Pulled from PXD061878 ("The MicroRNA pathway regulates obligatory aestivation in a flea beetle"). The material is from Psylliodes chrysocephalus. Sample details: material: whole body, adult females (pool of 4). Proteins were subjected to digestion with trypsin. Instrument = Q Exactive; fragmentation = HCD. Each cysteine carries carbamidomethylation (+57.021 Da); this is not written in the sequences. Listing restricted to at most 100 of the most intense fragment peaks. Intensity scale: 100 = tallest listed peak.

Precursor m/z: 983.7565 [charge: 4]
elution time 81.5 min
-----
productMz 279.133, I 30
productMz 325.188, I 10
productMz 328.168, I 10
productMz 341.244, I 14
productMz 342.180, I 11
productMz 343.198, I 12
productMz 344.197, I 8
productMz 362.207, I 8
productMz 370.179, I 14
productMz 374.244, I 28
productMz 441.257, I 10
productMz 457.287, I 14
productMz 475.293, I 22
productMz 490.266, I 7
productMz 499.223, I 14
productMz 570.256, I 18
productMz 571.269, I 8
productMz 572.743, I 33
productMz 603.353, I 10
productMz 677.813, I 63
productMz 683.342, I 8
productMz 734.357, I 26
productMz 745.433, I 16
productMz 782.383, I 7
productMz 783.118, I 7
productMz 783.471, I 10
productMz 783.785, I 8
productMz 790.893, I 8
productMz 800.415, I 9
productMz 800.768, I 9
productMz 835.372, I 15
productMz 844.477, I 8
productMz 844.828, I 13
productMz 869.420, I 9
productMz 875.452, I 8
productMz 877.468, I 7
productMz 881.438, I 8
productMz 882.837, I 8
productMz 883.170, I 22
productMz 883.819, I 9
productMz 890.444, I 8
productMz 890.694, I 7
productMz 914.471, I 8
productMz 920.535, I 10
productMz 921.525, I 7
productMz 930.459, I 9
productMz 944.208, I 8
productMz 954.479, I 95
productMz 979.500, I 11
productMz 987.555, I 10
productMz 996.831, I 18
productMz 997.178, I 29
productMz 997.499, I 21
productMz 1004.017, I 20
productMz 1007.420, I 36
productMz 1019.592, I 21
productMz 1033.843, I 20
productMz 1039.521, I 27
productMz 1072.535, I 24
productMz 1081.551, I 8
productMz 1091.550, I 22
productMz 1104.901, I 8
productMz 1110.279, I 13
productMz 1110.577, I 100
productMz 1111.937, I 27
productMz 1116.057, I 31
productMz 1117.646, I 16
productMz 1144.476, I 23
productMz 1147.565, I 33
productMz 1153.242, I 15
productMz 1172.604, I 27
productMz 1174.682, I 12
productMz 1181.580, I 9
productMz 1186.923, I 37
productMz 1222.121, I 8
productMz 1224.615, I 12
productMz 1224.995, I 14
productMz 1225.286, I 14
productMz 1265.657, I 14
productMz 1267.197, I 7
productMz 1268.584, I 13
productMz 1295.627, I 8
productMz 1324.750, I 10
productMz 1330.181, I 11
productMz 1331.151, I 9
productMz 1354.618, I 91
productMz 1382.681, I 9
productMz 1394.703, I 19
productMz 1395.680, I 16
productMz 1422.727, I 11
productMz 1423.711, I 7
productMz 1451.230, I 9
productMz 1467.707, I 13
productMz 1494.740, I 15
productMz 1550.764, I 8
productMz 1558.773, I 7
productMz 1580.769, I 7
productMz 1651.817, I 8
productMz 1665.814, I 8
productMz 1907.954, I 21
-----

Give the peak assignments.
835.372 y_7; 1007.420 y_9 +GD; 1144.476 y_10 +H; 572.743 y_10^2; 1354.618 y_12 +PI; 677.813 y_12^2; 1467.707 y_13 +L; 734.357 y_13^2; 1580.769 y_14 +I; 790.893 y_14^2; 1907.954 y_17 +PMV; 954.479 y_17^2; 1004.017 y_18^2 +V; 1072.535 y_19^2 +H; 1116.057 y_20^2 +S; 1172.604 y_21^2 +I; 1222.121 y_22^2 +V; 1265.657 y_23^2 +S; 1330.181 y_24^2 +E; 1394.703 y_25^2 +E; 1451.230 y_26^2 +L; 1494.740 y_27^2 +S; 996.831 y_27^3; 1558.773 y_28^2 +Q; 1039.521 y_28^3; 1091.550 y_30^3 +GV; 1110.577 y_31^3 +G; 1153.242 y_32^3 +Q; 1186.923 y_33^3 +T; 890.444 y_33^4; 1224.615 y_34^3 +I; 374.244 b_3 +LFI; 475.293 b_4 +T; 603.353 b_5 +Q; 782.383 y_14-NH3^2; 457.287 b_4-H2O; 979.500 p-NH3^4; 325.188 int(ITQ-H2O); 328.168 int(VPM); 342.180 int(QGGV); 343.198 int(ITQ); 344.197 int(MVI); 362.207 int(FIT); 490.266 int(FITQ); 890.694 y_33^4 M+1

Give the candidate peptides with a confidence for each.
LFITQGGVQSLEESVISHVPMVILPIHGDQESNAMR (prob. 0.99)